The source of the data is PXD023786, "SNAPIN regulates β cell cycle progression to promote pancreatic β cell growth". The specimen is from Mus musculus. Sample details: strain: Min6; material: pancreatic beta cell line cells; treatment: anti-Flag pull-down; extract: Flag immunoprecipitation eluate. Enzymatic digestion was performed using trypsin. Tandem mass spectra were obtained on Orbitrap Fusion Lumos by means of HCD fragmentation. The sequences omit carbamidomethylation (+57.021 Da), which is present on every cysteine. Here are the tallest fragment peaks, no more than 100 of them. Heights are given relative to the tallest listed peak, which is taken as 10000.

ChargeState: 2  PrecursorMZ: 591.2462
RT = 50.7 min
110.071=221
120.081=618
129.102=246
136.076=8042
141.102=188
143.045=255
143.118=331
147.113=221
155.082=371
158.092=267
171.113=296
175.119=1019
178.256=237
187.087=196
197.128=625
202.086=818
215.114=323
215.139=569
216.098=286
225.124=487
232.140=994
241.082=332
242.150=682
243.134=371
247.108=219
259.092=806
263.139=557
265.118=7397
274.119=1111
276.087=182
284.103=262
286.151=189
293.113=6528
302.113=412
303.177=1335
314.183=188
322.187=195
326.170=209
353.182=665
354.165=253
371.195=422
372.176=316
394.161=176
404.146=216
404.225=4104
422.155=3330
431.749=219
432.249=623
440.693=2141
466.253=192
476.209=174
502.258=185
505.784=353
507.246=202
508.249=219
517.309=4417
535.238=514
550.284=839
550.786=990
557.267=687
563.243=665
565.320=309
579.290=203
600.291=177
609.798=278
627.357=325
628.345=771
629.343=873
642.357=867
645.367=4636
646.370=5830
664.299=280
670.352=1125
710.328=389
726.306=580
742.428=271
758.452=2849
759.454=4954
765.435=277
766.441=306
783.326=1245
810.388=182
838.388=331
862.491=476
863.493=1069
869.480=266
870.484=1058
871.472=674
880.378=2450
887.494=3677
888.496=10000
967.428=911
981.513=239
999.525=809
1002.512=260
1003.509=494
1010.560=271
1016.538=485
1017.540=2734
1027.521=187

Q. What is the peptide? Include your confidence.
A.
1) DWPGYSEGDR [strong]

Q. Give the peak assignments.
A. 136.076 Imm-Y, 880.378 y8, 440.693 y8²⁺, 783.326 y7, 274.119 a2, 175.119 y1, 563.243 y5, 726.306 y6, 302.113 b2, 158.092 y1-NH3, 284.103 b2-H2O, 476.209 y4
Probable co-eluting peptide: YEELQITAGR, 2+, precursor 590.30. Ions: 232.140 y2, 293.113 b2, 303.177 y3, 404.225 y4, 422.155 b3, 517.309 y5, 535.238 b4, 645.367 y6, 758.452 y7, 887.494 y8, 1016.538 y9